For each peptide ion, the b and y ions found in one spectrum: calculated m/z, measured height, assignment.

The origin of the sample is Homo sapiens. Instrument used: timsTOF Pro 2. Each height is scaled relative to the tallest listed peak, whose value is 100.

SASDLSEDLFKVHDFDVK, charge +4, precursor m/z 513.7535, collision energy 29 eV
246.108: I = 54.2 b3
494.267: I = 6.3 y8^2
508.277: I = 74.7 y4
567.801: I = 64.8 y9^2
681.856: I = 66.9 y11^2
746.378: I = 54.9 y12^2
789.894: I = 45.8 y13^2
846.436: I = 51.4 y14^2
903.949: I = 100.0 y15^2
987.526: I = 47.9 y8

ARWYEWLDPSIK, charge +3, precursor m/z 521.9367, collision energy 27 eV
280.158: I = 46.0 y5^2
347.229: I = 9.0 y3
353.669: I = 33.9 b5^2
414.225: I = 20.1 b3
429.740: I = 26.5 y7^2
444.282: I = 29.9 y4
446.709: I = 23.3 b6^2
559.309: I = 49.0 y5
577.288: I = 34.9 b4
672.393: I = 65.1 y6
706.331: I = 100.0 b5
858.472: I = 19.0 y7
892.410: I = 15.9 b6
987.515: I = 16.1 y8
1005.494: I = 11.4 b7

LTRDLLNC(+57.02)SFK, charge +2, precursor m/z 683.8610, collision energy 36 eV
294.181: I = 58.3 y2
381.213: I = 29.7 y3
486.267: I = 58.8 b4
541.244: I = 57.0 y4
599.351: I = 39.9 b5
655.287: I = 62.6 y5
712.435: I = 100.0 b6
768.371: I = 39.2 y6
826.478: I = 35.4 b7
881.455: I = 59.5 y7
986.509: I = 41.1 b8
996.482: I = 22.8 y8
1073.541: I = 38.6 b9
1152.583: I = 29.1 y9